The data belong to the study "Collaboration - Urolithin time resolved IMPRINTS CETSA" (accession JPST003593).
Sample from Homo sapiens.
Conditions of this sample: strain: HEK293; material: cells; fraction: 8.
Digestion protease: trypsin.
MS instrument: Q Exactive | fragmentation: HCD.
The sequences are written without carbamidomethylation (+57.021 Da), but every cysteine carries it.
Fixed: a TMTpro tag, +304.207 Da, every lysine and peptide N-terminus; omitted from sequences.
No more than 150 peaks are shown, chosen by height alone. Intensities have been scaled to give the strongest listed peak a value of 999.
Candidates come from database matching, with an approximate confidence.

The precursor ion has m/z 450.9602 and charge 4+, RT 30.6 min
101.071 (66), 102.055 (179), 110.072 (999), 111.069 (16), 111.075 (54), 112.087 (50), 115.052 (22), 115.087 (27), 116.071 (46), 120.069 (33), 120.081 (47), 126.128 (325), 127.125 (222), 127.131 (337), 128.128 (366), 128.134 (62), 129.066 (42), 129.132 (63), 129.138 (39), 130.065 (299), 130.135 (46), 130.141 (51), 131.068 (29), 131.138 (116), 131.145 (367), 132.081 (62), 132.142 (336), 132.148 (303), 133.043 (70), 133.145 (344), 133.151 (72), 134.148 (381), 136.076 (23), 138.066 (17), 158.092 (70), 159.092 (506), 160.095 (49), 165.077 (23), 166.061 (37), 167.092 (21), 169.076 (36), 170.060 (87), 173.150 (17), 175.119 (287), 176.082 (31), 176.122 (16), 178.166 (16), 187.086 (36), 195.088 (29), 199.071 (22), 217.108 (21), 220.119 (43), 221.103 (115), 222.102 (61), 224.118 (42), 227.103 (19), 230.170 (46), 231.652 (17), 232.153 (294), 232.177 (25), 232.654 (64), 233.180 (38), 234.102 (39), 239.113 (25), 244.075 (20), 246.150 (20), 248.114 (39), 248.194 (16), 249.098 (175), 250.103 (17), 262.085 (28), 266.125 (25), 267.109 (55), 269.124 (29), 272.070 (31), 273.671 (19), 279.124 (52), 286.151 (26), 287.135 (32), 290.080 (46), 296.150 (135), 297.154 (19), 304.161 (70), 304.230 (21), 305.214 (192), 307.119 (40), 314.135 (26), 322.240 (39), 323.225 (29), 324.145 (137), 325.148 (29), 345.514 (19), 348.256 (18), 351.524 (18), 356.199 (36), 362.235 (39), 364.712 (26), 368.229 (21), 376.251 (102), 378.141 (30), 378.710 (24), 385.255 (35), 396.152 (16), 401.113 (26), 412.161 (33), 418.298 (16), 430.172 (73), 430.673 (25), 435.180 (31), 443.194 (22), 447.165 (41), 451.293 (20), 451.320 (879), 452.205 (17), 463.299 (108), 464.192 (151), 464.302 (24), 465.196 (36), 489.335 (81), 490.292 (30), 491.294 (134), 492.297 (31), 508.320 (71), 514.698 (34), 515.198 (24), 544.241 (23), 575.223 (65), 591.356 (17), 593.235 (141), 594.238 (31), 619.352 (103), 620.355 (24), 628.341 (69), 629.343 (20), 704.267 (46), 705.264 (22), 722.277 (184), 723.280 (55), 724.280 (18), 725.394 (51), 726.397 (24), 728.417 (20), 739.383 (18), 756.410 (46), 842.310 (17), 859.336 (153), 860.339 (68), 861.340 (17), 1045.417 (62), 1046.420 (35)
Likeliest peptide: WQHWHEECER
How sure: 0.99
Molecular formula: C73[13C]7H110N22[15N]2O22S; Calculated monoisotopic mass: 1799.8123 Da; Mass error: -0.3 ppm; Explained intensity: 69%; Bonds covered: 9 of 9; From protein: Nuclear pore complex protein Nup85 (NUP85, Q9BW27); Position in protein: 258-267; Organism: Homo sapiens; Residues whose order the peaks leave open: none
Fragment annotation: y1 +R (175.119); y2 +E (304.161); y3 +C (464.192); y4 +E (593.235); y5 +E (722.277); y6 +H (859.336); y6^2 (430.172); y7 +W (1045.417); b1 +W (491.294); b2 +Q (619.352); b3 +H (756.410); b3^2 (378.710); y1-NH3 (158.092); y2-H2O (286.151); y2-NH3 (287.135); y3-NH3 (447.165); y4-H2O (575.223); y5-H2O (704.267); y6-NH3 (842.310); y7-NH3^2 (514.698); b3-NH3 (739.383); a1 (463.299); a2 (591.356); a3 (728.417); internal HE-CO (239.113); internal HE-H2O (249.098); internal EC-CO (262.085); internal QH (266.125); internal HE (267.109); internal EC-H2O (272.070); internal EC (290.080); internal HW-CO (296.150); internal HW (324.145); internal HEE-H2O (378.141); internal HEE (396.152); internal QHW (452.205); Q immonium (101.071); E immonium (102.055); H immonium (110.072); R-NH3 immonium (112.087); C(cam) immonium (133.043); W immonium (159.092); whole tag (305.214); tag reporter (126.128); tag reporter (127.125); tag reporter (127.131); tag reporter (128.128); tag reporter (128.134); tag reporter (129.132); tag reporter (129.138); tag reporter (130.135); tag reporter (130.141); tag reporter (131.138); tag reporter (131.145); tag reporter (132.142); tag reporter (132.148); tag reporter (133.145); tag reporter (133.151); tag reporter (134.148); H immonium isotope (111.075); W immonium isotope (160.095); y1 isotope (176.122); internal HE-H2O isotope (250.103); internal HW-CO isotope (297.154); internal HW isotope (325.148); y6^2 isotope (430.673); a1 isotope (464.302); y3 isotope (465.196); b1 isotope (492.297); y7-NH3^2 isotope (515.198); y4 isotope (594.238); b2 isotope (620.355); y5-H2O isotope (705.264); y5 isotope (723.280); y5 2nd isotope (724.280); y6 isotope (860.339); y6 2nd isotope (861.340); y7 isotope (1046.420)